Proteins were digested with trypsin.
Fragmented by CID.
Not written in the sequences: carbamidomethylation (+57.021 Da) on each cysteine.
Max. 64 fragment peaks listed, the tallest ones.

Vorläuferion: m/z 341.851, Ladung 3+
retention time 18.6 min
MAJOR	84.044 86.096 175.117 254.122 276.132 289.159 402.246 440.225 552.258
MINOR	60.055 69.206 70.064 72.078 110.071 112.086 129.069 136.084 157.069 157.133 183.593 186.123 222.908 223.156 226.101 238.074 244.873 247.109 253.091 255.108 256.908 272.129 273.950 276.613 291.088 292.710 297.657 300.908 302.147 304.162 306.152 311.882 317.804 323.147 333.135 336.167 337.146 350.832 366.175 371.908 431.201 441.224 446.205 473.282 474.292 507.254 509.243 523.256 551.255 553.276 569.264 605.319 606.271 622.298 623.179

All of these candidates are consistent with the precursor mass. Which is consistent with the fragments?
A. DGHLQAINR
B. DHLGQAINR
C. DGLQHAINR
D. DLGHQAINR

Answer: B (DHLGQAINR).

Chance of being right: 99%
Explained peaks:
ion	m/z
y2	289.159
imm(L/I)	86.096
imm(Q-NH3)	84.044
y3	402.246
b5^2	276.132
y1	175.117
y4	473.282
imm(R-NH3)	112.086
b6	622.298
imm(H)	110.071
b3	366.175
b3^2	183.593
prec-NH3^3	336.167
b2	253.091
b5	551.255